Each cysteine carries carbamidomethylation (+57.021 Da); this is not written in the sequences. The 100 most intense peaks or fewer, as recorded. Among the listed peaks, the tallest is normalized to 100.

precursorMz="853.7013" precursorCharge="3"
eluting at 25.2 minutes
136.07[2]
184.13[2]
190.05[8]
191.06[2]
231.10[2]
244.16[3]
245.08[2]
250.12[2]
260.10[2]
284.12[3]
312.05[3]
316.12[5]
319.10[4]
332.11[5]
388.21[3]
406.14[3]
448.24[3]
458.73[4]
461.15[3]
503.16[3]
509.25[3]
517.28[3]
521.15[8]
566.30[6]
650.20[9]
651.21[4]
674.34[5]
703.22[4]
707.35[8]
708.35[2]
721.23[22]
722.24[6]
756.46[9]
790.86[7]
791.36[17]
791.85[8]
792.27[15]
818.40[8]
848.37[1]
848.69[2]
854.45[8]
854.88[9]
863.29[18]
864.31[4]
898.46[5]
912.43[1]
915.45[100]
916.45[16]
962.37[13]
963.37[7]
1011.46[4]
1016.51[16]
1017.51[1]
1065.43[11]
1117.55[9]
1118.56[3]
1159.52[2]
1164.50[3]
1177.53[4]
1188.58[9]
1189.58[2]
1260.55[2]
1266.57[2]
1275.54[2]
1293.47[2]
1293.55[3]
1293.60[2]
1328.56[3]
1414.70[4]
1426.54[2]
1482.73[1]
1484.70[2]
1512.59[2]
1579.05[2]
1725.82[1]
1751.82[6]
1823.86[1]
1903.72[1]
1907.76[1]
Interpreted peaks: 260.10 [y5²⁺]; 721.23 [y7]; 863.29 [y9]; 962.37 [b18²⁺]; 703.22 [y7-H2O]; 818.40 [b7-H2O]; 1260.55 [b11-H2O]; 136.07 [imm. Y]; 722.24 [y7 M+1]; 864.31 [y9 M+1]
Possible sequences:
1. DLVDVMYRDNGPDFGAASDGDGDR picked at isotope +2 25%
2. DLVDVMYRDN(deam)GPDFGAASDGDGDR picked at isotope +1 5%
A deamidated peptide is hard to tell from a heavier isotope of the unmodified one.

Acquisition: Material from Arabidopsis thaliana was analysed. Protease used: trypsin. MS used: TripleTOF 5600. The fragment scans are low resolution (about ±0.5 m/z).